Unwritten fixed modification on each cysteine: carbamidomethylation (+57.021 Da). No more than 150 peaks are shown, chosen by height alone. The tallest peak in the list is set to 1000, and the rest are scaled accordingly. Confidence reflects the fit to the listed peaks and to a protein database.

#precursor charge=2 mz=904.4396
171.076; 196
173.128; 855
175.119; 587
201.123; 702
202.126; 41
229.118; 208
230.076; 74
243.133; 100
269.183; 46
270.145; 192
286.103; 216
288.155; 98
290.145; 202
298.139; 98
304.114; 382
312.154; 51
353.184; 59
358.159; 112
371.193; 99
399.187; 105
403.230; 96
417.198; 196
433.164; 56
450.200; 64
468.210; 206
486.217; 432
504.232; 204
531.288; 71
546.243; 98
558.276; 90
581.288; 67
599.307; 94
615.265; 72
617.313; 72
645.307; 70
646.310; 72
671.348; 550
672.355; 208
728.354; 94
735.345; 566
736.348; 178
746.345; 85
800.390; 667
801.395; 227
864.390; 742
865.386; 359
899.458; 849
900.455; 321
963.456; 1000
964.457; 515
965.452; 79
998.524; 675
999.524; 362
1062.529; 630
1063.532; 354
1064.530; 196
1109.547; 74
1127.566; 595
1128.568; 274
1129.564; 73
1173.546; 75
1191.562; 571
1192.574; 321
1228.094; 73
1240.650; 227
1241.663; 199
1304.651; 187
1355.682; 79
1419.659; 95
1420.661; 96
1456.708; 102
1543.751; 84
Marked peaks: 175.119: y1+ +R, 290.145: y2+ +D, 403.230: y3+ +I, 531.288: y4+ +Q, 735.345: y6+ +GM(ox), 864.390: y7+ +E, 963.456: y8+ +V, 1062.529: y9+ +V, 1191.562: y10+ +E, 1304.651: y11+ +L, 201.123: b2+ +SL, 288.155: b3+ +S, 504.232: b5+ +TD, 617.313: b6+ +L, 671.348: y6-CH4SO+, 800.390: y7-CH4SO+, 899.458: y8-CH4SO+, 998.524: y9-CH4SO+, 1127.566: y10-CH4SO+, 1173.546: y10-H2O+, 1240.650: y11-CH4SO+, 1355.682: y12-CH4SO+, 1543.751: y14-CH4SO+, 270.145: b3-H2O+, 371.193: b4-H2O+, 486.217: b5-H2O+, 599.307: b6-H2O+, 173.128: a2+, 229.118: DL internal, 243.133: LE internal, 286.103: STD-H2O internal, 304.114: STD internal, 358.159: DLE internal, 417.198: LSTD internal, 202.126: b2+ M+1, 672.355: y6-CH4SO+ M+1, 736.348: y6+ M+1, 801.395: y7-CH4SO+ M+1, 865.386: y7+ M+1, 900.455: y8-CH4SO+ M+1, 964.457: y8+ M+1, 965.452: y8+ M+2, 999.524: y9-CH4SO+ M+1, 1063.532: y9+ M+1, 1064.530: y9+ M+2, 1128.568: y10-CH4SO+ M+1, 1129.564: y10-CH4SO+ M+2, 1192.574: y10+ M+1, 1241.663: y11-CH4SO+ M+1
Rank 1: SLSTDLEVVEGM(ox)QIDR
Confidence: very strong
Formula: C74H126N20O30S
Calculated mass: 1806.8669 Da
Error: -1.3 ppm
Cleavages seen: 12 of 15
Observed mass: 1806.865 Da
Order not fixed by the main ion series: S1-L2, T4-D5, G11-M12

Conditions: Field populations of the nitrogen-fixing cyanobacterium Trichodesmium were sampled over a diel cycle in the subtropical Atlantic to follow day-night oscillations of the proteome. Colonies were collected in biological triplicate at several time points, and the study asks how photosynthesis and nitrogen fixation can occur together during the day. Conditions of this sample: organism: Trichodesmium; material: colonies of mixed morphology; setting: open ocean surface, subtropical Atlantic; extract: SDS protein extract, tryptic digest. The peptides result from digestion with trypsin. Run on Q Exactive HF.